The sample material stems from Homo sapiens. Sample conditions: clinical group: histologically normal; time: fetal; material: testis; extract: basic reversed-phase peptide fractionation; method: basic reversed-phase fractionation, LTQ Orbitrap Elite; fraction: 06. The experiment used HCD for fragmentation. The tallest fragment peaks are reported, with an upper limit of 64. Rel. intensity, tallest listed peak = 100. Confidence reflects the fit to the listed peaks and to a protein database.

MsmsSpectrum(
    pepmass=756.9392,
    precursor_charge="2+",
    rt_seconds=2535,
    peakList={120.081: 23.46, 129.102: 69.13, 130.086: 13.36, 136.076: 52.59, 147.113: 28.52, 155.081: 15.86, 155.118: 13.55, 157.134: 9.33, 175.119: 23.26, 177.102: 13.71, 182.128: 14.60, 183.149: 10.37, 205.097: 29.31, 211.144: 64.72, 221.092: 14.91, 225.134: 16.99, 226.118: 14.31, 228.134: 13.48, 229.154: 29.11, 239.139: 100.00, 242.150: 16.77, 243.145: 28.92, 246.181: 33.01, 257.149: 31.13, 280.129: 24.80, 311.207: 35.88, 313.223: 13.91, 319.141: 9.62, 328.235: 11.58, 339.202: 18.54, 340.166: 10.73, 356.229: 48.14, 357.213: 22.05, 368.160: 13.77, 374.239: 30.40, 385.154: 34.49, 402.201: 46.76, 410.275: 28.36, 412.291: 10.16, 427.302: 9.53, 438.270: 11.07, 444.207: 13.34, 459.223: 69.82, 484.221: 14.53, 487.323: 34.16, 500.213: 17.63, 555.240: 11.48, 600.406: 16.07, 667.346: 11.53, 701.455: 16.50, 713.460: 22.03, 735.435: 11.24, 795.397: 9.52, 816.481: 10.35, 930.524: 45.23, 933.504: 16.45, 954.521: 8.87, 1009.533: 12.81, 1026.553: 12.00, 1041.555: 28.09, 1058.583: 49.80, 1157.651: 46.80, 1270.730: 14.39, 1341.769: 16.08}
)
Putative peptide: [Carbamyl]-KALVQNDTLLQVK (near certain, 99%)
PTMs: carbamylation on the N-terminus; Molecular formula: C66H117N19O21; Calculated mass: 1511.8671 Da; Share of listed intensity explained: 45%; Bond coverage: 12 of 12; Protein match: Histone H1.10 (H1-10, Q92522); Protein positions: 94-106; Organism: Homo sapiens; Measured neutral mass: 1511.864 Da; Residues the ladder does not order: none
Interpreted peaks:
129.10	y1-H2O
1058.58	y9
356.23	b3
1157.65	y10
930.52	y8
487.32	y4
246.18	y2
374.24	y3
229.15	y2-NH3
243.15	b2
147.11	y1
1041.56	y9-NH3
357.21	y3-NH3
339.20	b3-NH3
225.13	b2-H2O
701.46	y6
1341.77	y12
600.41	y5
1270.73	y11
226.12	b2-NH3
130.09	y1-NH3
444.21	NDTL internal
1009.53	b9-NH3
1026.55	b9
328.24	a3
438.27	b4-NH3
816.48	y7
795.40	b7-NH3